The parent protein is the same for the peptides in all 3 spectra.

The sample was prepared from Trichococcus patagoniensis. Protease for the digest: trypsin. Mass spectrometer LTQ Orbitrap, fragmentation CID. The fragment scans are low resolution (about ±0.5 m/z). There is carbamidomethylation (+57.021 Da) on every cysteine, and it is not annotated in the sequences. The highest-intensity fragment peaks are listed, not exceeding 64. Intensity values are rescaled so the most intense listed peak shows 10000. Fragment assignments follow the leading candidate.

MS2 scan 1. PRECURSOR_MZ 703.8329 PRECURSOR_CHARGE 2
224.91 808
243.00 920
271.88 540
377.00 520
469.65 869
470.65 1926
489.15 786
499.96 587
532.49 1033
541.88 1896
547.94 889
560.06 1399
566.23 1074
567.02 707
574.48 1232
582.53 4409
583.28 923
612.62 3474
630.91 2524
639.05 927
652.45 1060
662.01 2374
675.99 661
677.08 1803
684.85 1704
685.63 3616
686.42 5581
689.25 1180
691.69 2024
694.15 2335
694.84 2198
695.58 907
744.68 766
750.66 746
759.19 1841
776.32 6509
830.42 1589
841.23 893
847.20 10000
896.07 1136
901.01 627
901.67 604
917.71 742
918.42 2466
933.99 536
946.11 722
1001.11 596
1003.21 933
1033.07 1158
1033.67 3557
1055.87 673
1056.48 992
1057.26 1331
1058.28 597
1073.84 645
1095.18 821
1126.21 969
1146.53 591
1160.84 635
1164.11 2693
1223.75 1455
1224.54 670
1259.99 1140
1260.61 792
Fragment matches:
* 547.94 = y6
* 662.01 = y7 +N
* 776.32 = y8 +N
* 847.20 = y9 +A
* 918.42 = y10 +A
* 1033.67 = y11 +D
* 1164.11 = y12 +M
* 582.53 = y12(2+)
* 639.05 = y13(2+) +I
* 243.00 = b2 +EI
* 489.15 = b4 +MD
* 560.06 = b5 +A
* 630.91 = b6 +A
* 946.11 = b9 +NNS
* 1003.21 = b10 +G
* 759.19 = y8-NH3
* 1146.53 = y12-H2O
* 224.91 = b2-H2O
* 541.88 = b5-H2O
* 841.23 = b8-H2O
* 1057.26 = b11-NH3
* 694.84 = parent-H2O(2+)
* 1058.28 = b11-NH3 13C
Possible sequences:
#1 EIMDAANNSGASVK (0.99)

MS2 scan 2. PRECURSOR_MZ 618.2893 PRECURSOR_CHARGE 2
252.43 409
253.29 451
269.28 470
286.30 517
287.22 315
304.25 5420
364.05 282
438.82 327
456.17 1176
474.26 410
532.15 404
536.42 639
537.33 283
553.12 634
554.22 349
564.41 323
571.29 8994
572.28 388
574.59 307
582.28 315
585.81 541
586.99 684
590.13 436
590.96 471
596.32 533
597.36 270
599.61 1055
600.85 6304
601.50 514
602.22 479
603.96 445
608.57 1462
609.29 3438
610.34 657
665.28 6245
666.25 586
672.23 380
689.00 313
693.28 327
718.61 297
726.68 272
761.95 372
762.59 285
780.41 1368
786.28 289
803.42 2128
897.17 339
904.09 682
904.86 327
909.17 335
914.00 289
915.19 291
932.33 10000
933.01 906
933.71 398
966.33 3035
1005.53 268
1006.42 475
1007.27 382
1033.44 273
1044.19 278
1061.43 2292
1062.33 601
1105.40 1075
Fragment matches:
* 304.25 = y2 +ER
* 564.41 = y4 +ME
* 665.28 = y5 +T
* 780.41 = y6 +D
* 966.33 = y8 +GE
* 456.17 = b4
* 571.29 = b5 +D
* 672.23 = b6 +T
* 803.42 = b7 +M
* 932.33 = b8 +E
* 1061.43 = b9 +E
* 1105.40 = y9-NH3
* 253.29 = b2-NH3
* 786.28 = b7-NH3
* 609.29 = parent-H2O(2+)
* 572.28 = b5 13C
* 666.25 = y5 13C
* 1062.33 = b9 13C
Possible sequences:
#1 LRGEDTMEER (0.99)

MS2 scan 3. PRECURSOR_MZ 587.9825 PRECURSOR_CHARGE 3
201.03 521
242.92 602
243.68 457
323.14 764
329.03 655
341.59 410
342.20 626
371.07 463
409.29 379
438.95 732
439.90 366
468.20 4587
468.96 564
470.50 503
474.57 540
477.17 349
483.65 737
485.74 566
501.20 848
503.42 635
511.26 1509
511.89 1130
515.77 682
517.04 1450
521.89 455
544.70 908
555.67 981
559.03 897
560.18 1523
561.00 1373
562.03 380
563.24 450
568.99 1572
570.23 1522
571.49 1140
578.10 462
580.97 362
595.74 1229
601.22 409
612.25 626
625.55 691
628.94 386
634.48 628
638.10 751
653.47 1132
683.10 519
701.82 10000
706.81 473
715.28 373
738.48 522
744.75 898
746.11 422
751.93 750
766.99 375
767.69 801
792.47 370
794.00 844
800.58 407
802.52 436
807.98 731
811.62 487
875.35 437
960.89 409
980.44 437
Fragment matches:
* 409.29 = y7(2+)
* 980.44 = y8 +Y
* 595.74 = y10(2+) +PI
* 653.47 = y11(2+) +D
* 701.82 = y12(2+) +P
* 468.20 = y12(3+)
* 767.69 = y13(2+) +M
* 342.20 = b3-H2O
* 201.03 = a2
Possible sequences:
#1 EVMPDPIYNSKLVTR (0.99)

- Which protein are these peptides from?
  Small ribosomal subunit protein uS7 (rpsG, A0A2T5IPA7).

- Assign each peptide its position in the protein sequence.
  EVMPDPIYNSKLVTR (11-25), LRGEDTMEER (110-119), EIMDAANNSGASVK (123-136).

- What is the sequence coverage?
  The peptides include 39 of the 156 residues of the protein (25%).